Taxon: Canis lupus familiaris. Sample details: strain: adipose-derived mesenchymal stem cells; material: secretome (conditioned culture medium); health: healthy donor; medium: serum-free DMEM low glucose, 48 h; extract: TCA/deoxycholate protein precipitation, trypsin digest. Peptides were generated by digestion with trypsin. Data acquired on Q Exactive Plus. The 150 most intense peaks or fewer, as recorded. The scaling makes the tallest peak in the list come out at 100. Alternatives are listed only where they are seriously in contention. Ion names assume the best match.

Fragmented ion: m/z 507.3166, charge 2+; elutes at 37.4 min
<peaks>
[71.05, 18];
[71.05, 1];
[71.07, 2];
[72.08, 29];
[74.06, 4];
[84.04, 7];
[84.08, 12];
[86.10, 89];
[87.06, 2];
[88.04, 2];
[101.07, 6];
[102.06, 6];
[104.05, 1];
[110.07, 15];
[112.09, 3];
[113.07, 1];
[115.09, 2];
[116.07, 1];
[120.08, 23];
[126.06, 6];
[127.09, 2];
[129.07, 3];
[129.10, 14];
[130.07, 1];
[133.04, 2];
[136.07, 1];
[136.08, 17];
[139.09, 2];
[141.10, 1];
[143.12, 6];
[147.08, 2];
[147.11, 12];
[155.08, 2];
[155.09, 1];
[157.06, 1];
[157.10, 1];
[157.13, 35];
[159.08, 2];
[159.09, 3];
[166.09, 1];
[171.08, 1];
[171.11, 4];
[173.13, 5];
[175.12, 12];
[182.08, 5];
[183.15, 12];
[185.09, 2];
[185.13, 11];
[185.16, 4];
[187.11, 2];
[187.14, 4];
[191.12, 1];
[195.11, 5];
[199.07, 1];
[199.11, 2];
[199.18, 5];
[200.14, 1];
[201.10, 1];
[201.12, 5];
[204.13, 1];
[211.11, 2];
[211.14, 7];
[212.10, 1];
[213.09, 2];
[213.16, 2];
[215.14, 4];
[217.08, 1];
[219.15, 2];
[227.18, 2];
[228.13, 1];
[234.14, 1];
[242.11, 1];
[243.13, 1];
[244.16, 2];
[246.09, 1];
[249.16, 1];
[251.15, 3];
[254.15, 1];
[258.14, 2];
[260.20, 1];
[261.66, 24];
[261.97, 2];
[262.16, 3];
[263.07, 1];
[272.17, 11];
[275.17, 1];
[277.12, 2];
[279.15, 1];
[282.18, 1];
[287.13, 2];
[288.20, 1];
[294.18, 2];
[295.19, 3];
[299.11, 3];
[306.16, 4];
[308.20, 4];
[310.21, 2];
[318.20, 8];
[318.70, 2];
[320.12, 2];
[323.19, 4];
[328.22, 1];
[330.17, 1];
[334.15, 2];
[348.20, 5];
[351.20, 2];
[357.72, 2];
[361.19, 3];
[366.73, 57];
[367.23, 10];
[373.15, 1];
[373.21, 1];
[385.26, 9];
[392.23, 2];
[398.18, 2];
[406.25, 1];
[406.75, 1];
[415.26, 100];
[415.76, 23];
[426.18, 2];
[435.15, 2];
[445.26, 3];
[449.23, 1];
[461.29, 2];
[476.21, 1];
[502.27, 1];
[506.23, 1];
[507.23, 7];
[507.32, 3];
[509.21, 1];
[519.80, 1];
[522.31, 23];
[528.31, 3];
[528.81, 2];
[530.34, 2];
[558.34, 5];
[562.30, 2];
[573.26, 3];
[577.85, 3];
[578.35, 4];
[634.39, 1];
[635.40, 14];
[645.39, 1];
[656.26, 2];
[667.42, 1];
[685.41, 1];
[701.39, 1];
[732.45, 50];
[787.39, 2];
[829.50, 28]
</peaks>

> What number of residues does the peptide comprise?
9 residues long.

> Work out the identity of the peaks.
415.26: y7^2, 86.10: Imm-L/I, 366.73: y6^2, 732.45: y6, 157.13: a2, 829.50: y7, 261.66: y4^2, 415.76: y7^2 isotope, 522.31: y4, 110.07: Imm-H, 635.40: y5, 183.15: int(LP-CO), 175.12: y1, 185.13: b2, 272.17: y2, 367.23: y6^2 isotope, 385.26: y3, 318.20: y5^2, 211.14: int(LP), 195.11: int(PP), 558.34: int(PPLHL), 348.20: int(PLH), 308.20: int(LPP), 112.09: Imm-R-NH3, 507.32: prec^2, 251.15: int(LH), 445.26: int(PPLH), 262.16: y4^2 isotope, 461.29: int(PLHL), 282.18: b3, 406.75: y7-NH3^2

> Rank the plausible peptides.
ALPPLHLPR
Match confidence: 0.99
Other possibilities: none in contention

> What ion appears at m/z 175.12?
The peak at m/z 175.12 is y1: the last residue (R), charge 1+.

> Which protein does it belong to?
Vasorin (VASN, A0A8C0RCN8), residues 161 to 169.

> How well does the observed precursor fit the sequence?
+0.5 ppm, based on a calculated m/z of 507.3164.

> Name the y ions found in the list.
y1, y2, y3, y4, y5, y6 and y7.